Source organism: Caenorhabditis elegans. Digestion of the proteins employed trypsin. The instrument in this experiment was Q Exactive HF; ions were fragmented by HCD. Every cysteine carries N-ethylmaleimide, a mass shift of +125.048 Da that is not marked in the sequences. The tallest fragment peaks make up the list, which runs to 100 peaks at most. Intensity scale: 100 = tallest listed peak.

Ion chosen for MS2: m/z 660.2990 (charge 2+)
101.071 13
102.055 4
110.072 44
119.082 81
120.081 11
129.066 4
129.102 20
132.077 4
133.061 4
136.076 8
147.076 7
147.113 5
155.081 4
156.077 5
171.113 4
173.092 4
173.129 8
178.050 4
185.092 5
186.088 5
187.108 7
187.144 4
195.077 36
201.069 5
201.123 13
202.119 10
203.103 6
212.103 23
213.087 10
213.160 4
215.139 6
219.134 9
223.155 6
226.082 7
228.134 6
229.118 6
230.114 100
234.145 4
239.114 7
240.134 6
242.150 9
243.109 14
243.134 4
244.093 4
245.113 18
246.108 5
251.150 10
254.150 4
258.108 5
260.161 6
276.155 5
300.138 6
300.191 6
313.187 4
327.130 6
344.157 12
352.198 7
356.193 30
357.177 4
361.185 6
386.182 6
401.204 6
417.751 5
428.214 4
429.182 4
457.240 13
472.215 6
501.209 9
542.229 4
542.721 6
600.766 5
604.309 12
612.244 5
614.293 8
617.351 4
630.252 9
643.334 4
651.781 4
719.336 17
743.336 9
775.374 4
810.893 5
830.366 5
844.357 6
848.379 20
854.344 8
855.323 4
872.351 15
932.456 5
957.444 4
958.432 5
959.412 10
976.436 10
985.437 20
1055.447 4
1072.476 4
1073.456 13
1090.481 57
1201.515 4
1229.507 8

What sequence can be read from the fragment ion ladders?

Since the precursor at m/z 660.2990 has charge 2+, its neutral mass is 1318.583 Da.

y ladder from the C-terminus, baseline water + proton = 19.018:
y2 219.134: +200.116 = a gap, perhaps L/I + S, or T + V
y3 356.193: +137.059 = H
y4 457.240: +101.047 = T
y5 604.309: +147.069 = F
y6 719.336: +115.027 = D
y7 848.379: +129.043 = E
y8 976.436: +128.057 = Q
y9 1090.481: +114.045 = N
From: last y ion; to: whole peptide (MH+); difference: 229.11 = a gap, perhaps Q + T

b ladder, starting at 1.007 for a proton, read from the N-terminus:
b2 230.114: +229.107 = a gap, perhaps Q + T
b3 344.157: +114.043 = N
b4 472.215: +128.058 = Q

Combined: (229.107 Da)NQEDFTH(200.116 Da). These steps give only the mass of each gap.

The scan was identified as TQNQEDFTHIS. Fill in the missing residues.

- TQ: calculated 229.106, observed 229.107
- IS: calculated 200.116, observed 200.116
Peptide mass: 1318.579 Da (calculated).

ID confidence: high, 99%
What each peak is: {"immonium Q": 101.071, "immonium E": 102.055, "immonium H": 110.072, "immonium F": 120.081, "y2-H2O+": 201.123, "a2+": 202.119, "b2-H2O+": 212.103, "b2-NH3+": 213.087, "y2+": 219.134, "internal-HI-CO": 223.155, "b2+": 230.114, "internal-TH": 239.114, "internal-QN": 243.109, "internal-HI": 251.150, "internal-QE": 258.108, "b3-NH3+": 327.130, "b3+": 344.157, "internal-THI": 352.198, "y3+": 356.193, "internal-FTH": 386.182, "y4+": 457.240, "b4+": 472.215, "internal-DFTH": 501.209, "b9-H2O++": 542.229, "b9-NH3++": 542.721, "y10-H2O++": 600.766, "y5+": 604.309, "p-NH3++": 651.781, "y6+": 719.336, "y7-H2O+": 830.366, "y7+": 848.379, "y8-H2O+": 958.432, "y8-NH3+": 959.412, "y8+": 976.436, "y9-H2O+": 1072.476, "y9-NH3+": 1073.456, "y9+": 1090.481, "y10-NH3+": 1201.515}